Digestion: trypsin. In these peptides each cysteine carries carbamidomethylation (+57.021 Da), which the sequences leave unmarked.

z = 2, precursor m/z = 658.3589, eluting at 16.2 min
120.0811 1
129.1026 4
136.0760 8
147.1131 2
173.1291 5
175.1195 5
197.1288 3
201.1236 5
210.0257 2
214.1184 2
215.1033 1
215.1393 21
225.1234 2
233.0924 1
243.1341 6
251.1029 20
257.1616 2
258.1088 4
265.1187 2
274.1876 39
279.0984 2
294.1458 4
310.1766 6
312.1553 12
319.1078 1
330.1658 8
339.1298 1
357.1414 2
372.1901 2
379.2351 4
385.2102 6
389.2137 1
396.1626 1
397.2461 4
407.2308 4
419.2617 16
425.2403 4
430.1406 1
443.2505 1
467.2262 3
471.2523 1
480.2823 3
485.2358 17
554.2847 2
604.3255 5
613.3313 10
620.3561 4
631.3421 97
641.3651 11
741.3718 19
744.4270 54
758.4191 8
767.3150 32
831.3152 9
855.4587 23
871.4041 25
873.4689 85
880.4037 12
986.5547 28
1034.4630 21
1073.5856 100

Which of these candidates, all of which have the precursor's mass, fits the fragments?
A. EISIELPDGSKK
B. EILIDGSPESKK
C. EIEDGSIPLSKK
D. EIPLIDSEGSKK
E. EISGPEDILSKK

Best fit: A

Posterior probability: 99%
Fragment ions:
y1 147.11
y4 419.26
y6 631.34
y7 744.43
y8 873.47
y9 986.55
y10 1073.59
b2 243.13
b3 330.17
b4 443.25
y1-H2O 129.10
y6-H2O 613.33
y8-H2O 855.46
b2-H2O 225.12
b3-H2O 312.16
b4-H2O 425.24
b5-H2O 554.28
a2 215.14
internal IS-CO 173.13
internal IS 201.12
internal PDGS 357.14
internal PDGSK 485.24